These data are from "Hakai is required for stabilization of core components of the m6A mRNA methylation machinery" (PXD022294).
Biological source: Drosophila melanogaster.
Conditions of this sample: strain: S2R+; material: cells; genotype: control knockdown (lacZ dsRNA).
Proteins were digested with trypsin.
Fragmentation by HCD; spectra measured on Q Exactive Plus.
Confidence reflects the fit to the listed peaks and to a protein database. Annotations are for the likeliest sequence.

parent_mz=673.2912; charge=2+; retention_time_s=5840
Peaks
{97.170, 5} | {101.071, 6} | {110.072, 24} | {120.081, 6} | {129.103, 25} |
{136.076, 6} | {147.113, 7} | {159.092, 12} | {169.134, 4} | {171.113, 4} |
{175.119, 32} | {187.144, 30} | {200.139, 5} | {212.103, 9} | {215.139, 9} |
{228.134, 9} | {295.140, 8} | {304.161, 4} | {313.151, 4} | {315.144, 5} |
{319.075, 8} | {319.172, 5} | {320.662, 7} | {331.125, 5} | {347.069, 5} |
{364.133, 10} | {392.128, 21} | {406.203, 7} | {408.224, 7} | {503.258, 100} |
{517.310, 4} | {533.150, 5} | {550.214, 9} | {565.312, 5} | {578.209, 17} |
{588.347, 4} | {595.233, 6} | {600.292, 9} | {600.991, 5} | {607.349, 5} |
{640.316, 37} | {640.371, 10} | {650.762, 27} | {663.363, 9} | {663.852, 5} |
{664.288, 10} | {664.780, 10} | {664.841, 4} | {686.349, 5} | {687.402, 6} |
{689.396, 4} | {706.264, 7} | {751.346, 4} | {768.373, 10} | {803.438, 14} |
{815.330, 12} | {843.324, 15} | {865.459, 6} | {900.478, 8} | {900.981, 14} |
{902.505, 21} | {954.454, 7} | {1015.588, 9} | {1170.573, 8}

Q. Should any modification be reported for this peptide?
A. Yes. On the peptide: N-ethylmaleimide on C1.

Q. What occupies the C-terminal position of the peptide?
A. Residue: arginine (R).

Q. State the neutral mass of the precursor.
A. Neutral mass = 2 × (m/z − 1.00728) = 1344.568 Da.

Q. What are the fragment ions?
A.
ion	m/z
y(5)	503.258
y(6)	640.316
y(1)	175.119
immonium H	110.072
b(2)	392.128
b(3)	578.209
b(5)	843.324
a(5)	815.330
immonium W	159.092
parent-NH3++	664.780
a(2)	364.133
y(7)	768.373
parent-H2O++	664.288
a(3)	550.214
y(6)++	320.662
y(8)	954.454
y(4)	406.203
b(4)	706.264
immonium Q	101.071
immonium Y	136.076
internal-WQ	315.144
y(3)	319.172
y(7)-NH3	751.346

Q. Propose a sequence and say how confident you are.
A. C[Nethylmaleimide]YWQHPSGSR
How sure: confident

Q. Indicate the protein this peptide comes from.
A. Oxysterol-binding protein (Orp8, A0A0B4JCZ0), residues 558 to 567 (other genes whose proteins hold it: 3).

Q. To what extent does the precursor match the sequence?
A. The m/z should be 673.2908 in theory, so the error is +0.7 ppm.